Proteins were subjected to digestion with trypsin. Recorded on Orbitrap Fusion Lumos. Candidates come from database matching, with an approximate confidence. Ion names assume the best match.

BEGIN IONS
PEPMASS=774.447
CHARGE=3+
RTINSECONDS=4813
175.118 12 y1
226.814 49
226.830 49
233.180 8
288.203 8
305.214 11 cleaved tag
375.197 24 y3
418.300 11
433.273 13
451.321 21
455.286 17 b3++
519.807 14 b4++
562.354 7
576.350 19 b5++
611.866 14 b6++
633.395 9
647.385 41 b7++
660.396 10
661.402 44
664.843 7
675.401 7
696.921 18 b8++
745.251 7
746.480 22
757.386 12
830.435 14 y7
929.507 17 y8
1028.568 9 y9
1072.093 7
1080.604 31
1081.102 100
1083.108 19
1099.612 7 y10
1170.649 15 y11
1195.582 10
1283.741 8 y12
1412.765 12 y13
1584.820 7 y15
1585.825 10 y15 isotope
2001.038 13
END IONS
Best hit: [+304.2071]-K[+304.2071]GDEIAAVVLQVDAER [almost certain, 99%]
Modifications: a TMTpro tag on the N-terminus and a TMTpro tag on K1
Monoisotopic mass: 2320.3248 Da
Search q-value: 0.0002
Precursor neutral mass: 2320.319 Da
Residues whose order the peaks leave open: G2-D3, L10-D13, A14-E15